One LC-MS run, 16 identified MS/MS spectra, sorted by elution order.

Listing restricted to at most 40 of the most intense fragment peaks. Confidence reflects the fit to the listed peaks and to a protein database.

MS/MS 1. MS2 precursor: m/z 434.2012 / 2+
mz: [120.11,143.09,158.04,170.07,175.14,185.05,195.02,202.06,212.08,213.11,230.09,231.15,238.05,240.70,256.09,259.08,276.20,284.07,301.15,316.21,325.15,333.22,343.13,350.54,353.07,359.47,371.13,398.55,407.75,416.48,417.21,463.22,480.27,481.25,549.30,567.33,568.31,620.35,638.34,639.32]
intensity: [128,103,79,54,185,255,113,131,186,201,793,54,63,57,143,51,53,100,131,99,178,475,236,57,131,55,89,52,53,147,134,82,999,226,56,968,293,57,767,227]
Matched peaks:
175.14 y1+
276.20 y2+
333.22 y3+
480.27 y4+
240.70 y4++
567.33 y5+
638.34 y6+
230.09 b2+
301.15 b3+
158.04 y1-NH3+
259.08 y2-NH3+
316.21 y3-NH3+
463.22 y4-NH3+
549.30 y5-H2O+
620.35 y6-H2O+
212.08 b2-H2O+
213.11 b2-NH3+
284.07 b3-NH3+
371.13 b4-NH3+
202.06 a2+
120.11 F immonium
481.25 y4+ iso1
568.31 y5+ iso1
639.32 y6+ iso1
Interpretation: DNASFGTR, probability 0.99
Monoisotopic mass: 866.3882 Da

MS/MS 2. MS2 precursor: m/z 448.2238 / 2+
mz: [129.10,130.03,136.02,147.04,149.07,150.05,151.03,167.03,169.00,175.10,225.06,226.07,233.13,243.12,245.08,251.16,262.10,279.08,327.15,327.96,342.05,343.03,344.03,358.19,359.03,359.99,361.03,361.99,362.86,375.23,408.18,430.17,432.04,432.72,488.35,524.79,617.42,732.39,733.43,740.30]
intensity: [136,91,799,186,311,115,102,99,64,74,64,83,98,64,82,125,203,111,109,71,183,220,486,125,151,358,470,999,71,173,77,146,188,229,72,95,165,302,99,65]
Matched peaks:
147.04 y1+
262.10 y2+
375.23 y3+
488.35 y4+
617.42 y5+
732.39 y6+
279.08 b2+
408.18 b3+
129.10 y1-H2O+
245.08 y2-NH3+
358.19 y3-NH3+
251.16 a2+
733.43 y6+ iso1
Interpretation: YDEIIDK, probability 0.99
Monoisotopic mass: 894.4335 Da

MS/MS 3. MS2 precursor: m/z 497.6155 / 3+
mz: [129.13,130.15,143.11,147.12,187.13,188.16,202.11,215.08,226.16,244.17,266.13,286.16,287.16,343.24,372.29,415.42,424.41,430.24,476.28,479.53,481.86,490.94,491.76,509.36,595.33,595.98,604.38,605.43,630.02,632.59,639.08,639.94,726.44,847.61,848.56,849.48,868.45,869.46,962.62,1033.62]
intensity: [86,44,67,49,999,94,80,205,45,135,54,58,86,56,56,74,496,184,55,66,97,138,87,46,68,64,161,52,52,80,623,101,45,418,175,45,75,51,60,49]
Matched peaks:
147.12 y1+
244.17 y2+
372.29 y3+
509.36 y4+
847.61 y8+
424.41 y8++
962.62 y9+
481.86 y9++
595.33 y12++
639.08 y13++
215.08 b2+
129.13 y1-H2O+
226.16 y2-H2O+
604.38 y5-H2O+
630.02 y13-H2O++
187.13 a2+
848.56 y8+ iso1
Interpretation: TLSGGLDPGALHKPK, probability 0.99
Monoisotopic mass: 1489.8253 Da

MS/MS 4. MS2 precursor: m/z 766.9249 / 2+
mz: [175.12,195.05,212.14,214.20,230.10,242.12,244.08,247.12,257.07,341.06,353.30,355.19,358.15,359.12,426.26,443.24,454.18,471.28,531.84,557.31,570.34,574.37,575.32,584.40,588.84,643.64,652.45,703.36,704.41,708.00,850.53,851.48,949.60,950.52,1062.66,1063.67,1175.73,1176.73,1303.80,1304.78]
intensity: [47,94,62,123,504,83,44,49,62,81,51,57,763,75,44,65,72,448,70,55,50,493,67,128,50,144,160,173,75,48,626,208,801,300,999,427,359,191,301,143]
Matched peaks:
175.12 y1+
574.37 y5+
703.36 y6+
850.53 y7+
949.60 y8+
1062.66 y9+
531.84 y9++
1175.73 y10+
1303.80 y11+
652.45 y11++
230.10 b2+
358.15 b3+
471.28 b4+
584.40 b5+
244.08 y2-H2O+
557.31 y5-NH3+
643.64 y11-H2O++
212.14 b2-H2O+
341.06 b3-NH3+
454.18 b4-NH3+
443.24 a4+
359.12 b3+ iso1
575.32 y5+ iso1
704.41 y6+ iso1
851.48 y7+ iso1
950.52 y8+ iso1
1063.67 y9+ iso1
1176.73 y10+ iso1
1304.78 y11+ iso1
Interpretation: TQQIIVFEPSKSR, probability 0.99
Monoisotopic mass: 1531.8358 Da

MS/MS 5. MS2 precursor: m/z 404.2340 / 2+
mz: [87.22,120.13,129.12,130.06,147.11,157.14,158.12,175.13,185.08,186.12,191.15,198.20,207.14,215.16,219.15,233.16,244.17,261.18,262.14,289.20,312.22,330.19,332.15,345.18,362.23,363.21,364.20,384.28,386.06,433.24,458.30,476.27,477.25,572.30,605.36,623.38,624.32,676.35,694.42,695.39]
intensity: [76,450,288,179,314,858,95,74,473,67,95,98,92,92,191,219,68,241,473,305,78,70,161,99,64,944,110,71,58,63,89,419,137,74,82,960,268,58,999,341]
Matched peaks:
147.11 y1+
262.14 y2+
363.21 y3+
476.27 y4+
623.38 y5+
312.22 y5++
694.42 y6+
185.08 b2+
332.15 b3+
129.12 y1-H2O+
244.17 y2-H2O+
345.18 y3-H2O+
458.30 y4-H2O+
605.36 y5-H2O+
676.35 y6-H2O+
157.14 a2+
120.13 F immonium
364.20 y3+ iso1
477.25 y4+ iso1
624.32 y5+ iso1
695.39 y6+ iso1
Interpretation: IAFLTDK, probability 0.99
Monoisotopic mass: 806.4538 Da

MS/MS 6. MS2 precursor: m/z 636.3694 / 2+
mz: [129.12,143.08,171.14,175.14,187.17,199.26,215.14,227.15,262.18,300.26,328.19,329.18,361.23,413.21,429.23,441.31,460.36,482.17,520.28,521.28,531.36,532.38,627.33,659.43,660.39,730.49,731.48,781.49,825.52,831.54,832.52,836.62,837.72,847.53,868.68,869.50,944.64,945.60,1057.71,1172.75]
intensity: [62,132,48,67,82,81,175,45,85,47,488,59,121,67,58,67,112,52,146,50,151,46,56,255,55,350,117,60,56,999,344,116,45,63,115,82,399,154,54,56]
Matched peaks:
175.14 y1+
262.18 y2+
361.23 y3+
460.36 y4+
531.36 y5+
659.43 y6+
730.49 y7+
831.54 y8+
944.64 y9+
1057.71 y10+
1172.75 y11+
215.14 b2+
328.19 b3+
441.31 b4+
520.28 y10-H2O++
187.17 a2+
300.26 a3+
413.21 a4+
627.33 precursor-H2O++
532.38 y5+ iso1
660.39 y6+ iso1
731.48 y7+ iso1
832.52 y8+ iso1
945.60 y9+ iso1
Interpretation: VDIITAQAVVSR, probability 0.99
Monoisotopic mass: 1270.7245 Da

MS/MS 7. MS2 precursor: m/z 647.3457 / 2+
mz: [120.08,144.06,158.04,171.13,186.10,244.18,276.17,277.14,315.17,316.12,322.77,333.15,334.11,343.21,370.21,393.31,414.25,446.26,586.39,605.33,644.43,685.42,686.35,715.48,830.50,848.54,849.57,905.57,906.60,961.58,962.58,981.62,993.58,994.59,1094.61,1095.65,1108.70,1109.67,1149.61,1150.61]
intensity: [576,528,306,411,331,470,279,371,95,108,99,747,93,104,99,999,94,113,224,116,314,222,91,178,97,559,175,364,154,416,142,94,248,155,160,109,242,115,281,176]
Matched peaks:
244.18 y2+
414.25 y4+
586.39 y6+
685.42 y7+
848.54 y8+
961.58 y9+
1108.70 y10+
186.10 b2+
333.15 b3+
446.26 b4+
830.50 y8-H2O+
315.17 b3-H2O+
316.12 b3-NH3+
158.04 a2+
343.21 y3+ or y7++
120.08 F immonium
686.35 y7+ iso1
849.57 y8+ iso1
962.58 y9+ iso1
1109.67 y10+ iso1
Interpretation: NAFLYVGDAVPK, probability 0.99
Monoisotopic mass: 1292.6765 Da

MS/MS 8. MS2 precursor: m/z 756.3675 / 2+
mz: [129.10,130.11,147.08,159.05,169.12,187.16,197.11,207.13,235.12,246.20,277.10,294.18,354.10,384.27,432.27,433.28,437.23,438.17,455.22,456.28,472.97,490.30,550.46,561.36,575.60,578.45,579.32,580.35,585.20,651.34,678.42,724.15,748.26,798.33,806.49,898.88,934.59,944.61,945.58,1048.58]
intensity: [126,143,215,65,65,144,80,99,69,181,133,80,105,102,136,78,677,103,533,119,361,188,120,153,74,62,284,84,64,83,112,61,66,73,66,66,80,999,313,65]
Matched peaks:
147.08 y1+
246.20 y2+
432.27 y3+
579.32 y4+
678.42 y5+
806.49 y6+
934.59 y7+
1048.58 y8+
235.12 b2+
129.10 y1-H2O+
130.11 y1-NH3+
561.36 y4-H2O+
207.13 a2+
159.05 W immonium
580.35 y4+ iso1
Interpretation: FSDNNQQVFWVK, probability 0.99
Monoisotopic mass: 1510.7205 Da

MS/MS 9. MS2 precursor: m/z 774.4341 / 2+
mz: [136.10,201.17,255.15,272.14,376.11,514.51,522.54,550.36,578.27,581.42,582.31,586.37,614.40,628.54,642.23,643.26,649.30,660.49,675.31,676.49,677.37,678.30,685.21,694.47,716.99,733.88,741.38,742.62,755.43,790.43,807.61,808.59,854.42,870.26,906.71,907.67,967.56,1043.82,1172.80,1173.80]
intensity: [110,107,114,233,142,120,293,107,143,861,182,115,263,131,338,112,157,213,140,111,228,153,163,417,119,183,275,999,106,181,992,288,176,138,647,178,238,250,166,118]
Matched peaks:
272.14 y2+
581.42 y5+
694.47 y6+
807.61 y7+
906.71 y8+
1043.82 y9+
522.54 y9++
1172.80 y10+
660.49 y11++
716.99 y12++
376.11 b3+
642.23 b5+
741.38 b6+
854.42 b7+
967.56 b8+
255.15 y2-NH3+
201.17 a2+
614.40 a5+
582.31 y5+ iso1
643.26 b5+ iso1
808.59 y7+ iso1
907.67 y8+ iso1
1173.80 y10+ iso1
Interpretation: DIM[Oxidation]EHVIIPVIPR, probability 0.99
Monoisotopic mass: 1546.8541 Da

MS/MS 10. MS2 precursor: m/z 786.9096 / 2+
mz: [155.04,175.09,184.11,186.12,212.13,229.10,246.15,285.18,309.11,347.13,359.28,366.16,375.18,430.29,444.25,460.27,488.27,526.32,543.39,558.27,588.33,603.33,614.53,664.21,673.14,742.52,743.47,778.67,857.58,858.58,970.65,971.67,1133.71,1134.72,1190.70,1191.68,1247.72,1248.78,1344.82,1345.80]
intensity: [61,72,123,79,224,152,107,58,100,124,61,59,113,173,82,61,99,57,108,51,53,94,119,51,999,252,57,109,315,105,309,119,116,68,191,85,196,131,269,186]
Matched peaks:
175.09 y1+
246.15 y2+
359.28 y3+
430.29 y4+
543.39 y5+
614.53 y6+
742.52 y7+
857.58 y8+
970.65 y9+
1133.71 y10+
1190.70 y11+
1247.72 y12+
1344.82 y13+
673.14 y13++
229.10 b2+
603.33 b6+
526.32 y5-NH3+
558.27 y10-H2O++
212.13 b2-NH3+
309.11 b3-NH3+
366.16 b4-NH3+
743.47 y7+ iso1
858.58 y8+ iso1
971.67 y9+ iso1
1134.72 y10+ iso1
1191.68 y11+ iso1
1248.78 y12+ iso1
1345.80 y13+ iso1
Interpretation: NNPGGYLDQAIAIAR, probability 0.99
Monoisotopic mass: 1571.8056 Da

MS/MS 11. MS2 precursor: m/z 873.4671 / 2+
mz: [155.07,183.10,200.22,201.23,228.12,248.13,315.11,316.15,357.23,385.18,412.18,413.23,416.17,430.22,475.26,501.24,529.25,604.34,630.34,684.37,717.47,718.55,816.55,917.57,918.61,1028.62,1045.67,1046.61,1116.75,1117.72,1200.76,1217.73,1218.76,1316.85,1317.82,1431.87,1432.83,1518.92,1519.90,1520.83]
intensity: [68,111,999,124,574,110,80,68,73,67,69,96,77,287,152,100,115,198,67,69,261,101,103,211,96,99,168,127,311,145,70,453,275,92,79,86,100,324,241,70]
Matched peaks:
248.13 y2+
475.26 y4+
604.34 y5+
717.47 y6+
816.55 y7+
917.57 y8+
1045.67 y9+
1116.75 y10+
1217.73 y11+
1316.85 y12+
1431.87 y13+
1518.92 y14+
228.12 b2+
315.11 b3+
430.22 b4+
529.25 b5+
630.34 b6+
1028.62 y9-NH3+
1200.76 y11-NH3+
412.18 b4-H2O+
413.23 b4-NH3+
684.37 b7-NH3+
200.22 a2+
501.24 a5+
718.55 y6+ iso1
918.61 y8+ iso1
1046.61 y9+ iso1
1117.72 y10+ iso1
1218.76 y11+ iso1
1317.82 y12+ iso1
1519.90 y14+ iso1
Interpretation: NISDVTAQTVIENITK, probability 0.99
Monoisotopic mass: 1744.9207 Da

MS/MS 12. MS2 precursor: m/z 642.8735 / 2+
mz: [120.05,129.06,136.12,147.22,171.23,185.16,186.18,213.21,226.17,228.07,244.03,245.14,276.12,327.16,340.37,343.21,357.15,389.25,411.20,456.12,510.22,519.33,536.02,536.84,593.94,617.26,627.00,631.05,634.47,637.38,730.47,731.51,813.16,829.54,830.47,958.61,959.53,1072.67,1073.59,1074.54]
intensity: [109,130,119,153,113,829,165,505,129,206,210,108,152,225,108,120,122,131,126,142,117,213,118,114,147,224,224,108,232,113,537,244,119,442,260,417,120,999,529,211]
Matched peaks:
147.22 y1+
276.12 y2+
389.25 y3+
617.26 y5+
730.47 y6+
829.54 y7+
958.61 y8+
1072.67 y9+
213.21 b2+
327.16 b3+
129.06 y1-H2O+
185.16 a2+
731.51 y6+ iso1
830.47 y7+ iso1
959.53 y8+ iso1
1073.59 y9+ iso1
Interpretation: VLNEVLDLIEK, probability 0.99
Monoisotopic mass: 1283.7337 Da

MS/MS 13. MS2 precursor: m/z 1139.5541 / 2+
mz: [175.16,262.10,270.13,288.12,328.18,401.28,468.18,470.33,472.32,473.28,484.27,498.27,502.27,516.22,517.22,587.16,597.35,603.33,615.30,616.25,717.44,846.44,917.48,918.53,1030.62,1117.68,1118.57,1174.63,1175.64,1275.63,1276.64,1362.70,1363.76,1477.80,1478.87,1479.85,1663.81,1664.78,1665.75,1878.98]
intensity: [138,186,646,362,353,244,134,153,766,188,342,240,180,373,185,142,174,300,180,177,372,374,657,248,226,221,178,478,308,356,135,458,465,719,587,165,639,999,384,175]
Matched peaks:
175.16 y1+
262.10 y2+
472.32 y4+
603.33 y5+
717.44 y6+
846.44 y7+
917.48 y8+
1030.62 y9+
1117.68 y10+
1174.63 y11+
1275.63 y12+
1362.70 y13+
1477.80 y14+
1663.81 y15+
288.12 b3+
401.28 b4+
516.22 b5+
615.30 b6+
270.13 b3-H2O+
498.27 b5-H2O+
597.35 b6-H2O+
473.28 y4+ iso1
918.53 y8+ iso1
1118.57 y10+ iso1
1175.64 y11+ iso1
1276.64 y12+ iso1
1363.76 y13+ iso1
1478.87 y14+ iso1
Interpretation: STVIDVWDSTGSIAENMPISR, probability 0.99
Monoisotopic mass: 2277.0947 Da

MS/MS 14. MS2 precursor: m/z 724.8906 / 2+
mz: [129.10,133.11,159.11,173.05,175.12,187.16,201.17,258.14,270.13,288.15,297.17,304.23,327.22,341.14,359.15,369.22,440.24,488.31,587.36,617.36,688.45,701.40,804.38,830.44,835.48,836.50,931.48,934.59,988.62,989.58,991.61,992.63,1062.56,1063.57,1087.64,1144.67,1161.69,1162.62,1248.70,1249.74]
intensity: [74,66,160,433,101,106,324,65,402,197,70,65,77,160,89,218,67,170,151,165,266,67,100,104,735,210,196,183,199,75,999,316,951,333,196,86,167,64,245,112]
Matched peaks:
175.12 y1+
304.23 y2+
488.31 y4+
617.36 y5+
688.45 y6+
835.48 y7+
934.59 y8+
991.61 y9+
1062.56 y10+
1161.69 y11+
1248.70 y12+
201.17 b2+
288.15 b3+
1144.67 y11-NH3+
270.13 b3-H2O+
369.22 b4-H2O+
440.24 b5-H2O+
173.05 a2+
836.50 y7+ iso1
992.63 y9+ iso1
1063.57 y10+ iso1
1162.62 y11+ iso1
1249.74 y12+ iso1
Interpretation: SLSVAGVFAEAIER, probability 0.99
Monoisotopic mass: 1447.7671 Da

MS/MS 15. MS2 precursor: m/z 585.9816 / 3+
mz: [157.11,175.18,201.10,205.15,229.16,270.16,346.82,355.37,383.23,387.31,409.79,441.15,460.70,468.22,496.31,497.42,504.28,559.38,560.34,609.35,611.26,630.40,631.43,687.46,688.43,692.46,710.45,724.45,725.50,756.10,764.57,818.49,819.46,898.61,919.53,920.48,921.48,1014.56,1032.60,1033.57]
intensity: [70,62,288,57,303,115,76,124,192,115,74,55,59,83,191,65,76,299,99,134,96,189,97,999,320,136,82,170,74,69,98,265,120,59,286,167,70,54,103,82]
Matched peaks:
175.18 y1+
387.31 y3+
559.38 y5+
630.40 y6+
687.46 y7+
818.49 y8+
409.79 y8++
919.53 y9+
1032.60 y10+
764.57 y15++
229.16 b2+
383.23 b4+
611.26 b6+
724.45 b7+
157.11 y1-H2O+
1014.56 y10-H2O+
201.10 a2+
560.34 y5+ iso1
631.43 y6+ iso1
688.43 y7+ iso1
725.50 b7+ iso1
819.46 y8+ iso1
920.48 y9+ iso1
1033.57 y10+ iso1
Interpretation: VEPGDLILTMGAGDIVR, probability 0.99
Monoisotopic mass: 1754.9237 Da

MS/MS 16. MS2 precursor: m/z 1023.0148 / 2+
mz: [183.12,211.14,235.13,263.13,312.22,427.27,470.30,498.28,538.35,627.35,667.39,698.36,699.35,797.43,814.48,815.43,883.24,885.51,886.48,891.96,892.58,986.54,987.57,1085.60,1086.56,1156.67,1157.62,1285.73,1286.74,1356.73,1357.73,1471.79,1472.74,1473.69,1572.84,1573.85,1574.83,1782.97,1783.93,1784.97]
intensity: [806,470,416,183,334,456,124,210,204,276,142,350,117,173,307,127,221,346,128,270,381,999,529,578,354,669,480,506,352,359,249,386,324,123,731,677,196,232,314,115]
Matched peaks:
538.35 y4+
667.39 y5+
814.48 y6+
885.51 y7+
986.54 y8+
1085.60 y9+
1156.67 y10+
1285.73 y11+
1356.73 y12+
1471.79 y13+
1572.84 y14+
1782.97 y16+
891.96 y16++
263.13 b2+
1783.93 b16+
797.43 y6-NH3+
883.24 y16-H2O++
235.13 a2+
815.43 y6+ iso1
886.48 y7+ iso1
987.57 y8+ iso1
1086.56 y9+ iso1
1157.62 y10+ iso1
1286.74 y11+ iso1
1357.73 y12+ iso1
1472.74 y13+ iso1
1573.85 y14+ iso1
1784.97 b16+ iso1
Interpretation: YVPITDAEAVTAFEYLSR, probability 0.99
Monoisotopic mass: 2044.0153 Da

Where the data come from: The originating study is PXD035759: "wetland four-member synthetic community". Conditions of this sample: organism: Ruminiclostridium cellulolyticum + Desulfovibrio vulgaris + Methanospirillum hungatei + Methanosaeta concilii; strain: H10 + Hildenborough + JF-1 + GP6; material: cells (quad-culture cell pellet); medium: modified VM medium with 10 g/L cellulose. Proteins were cut into peptides with trypsin. Spectra were recorded on LTQ Orbitrap Elite using HCD fragmentation. Fragment m/z values are accurate only to about 0.5.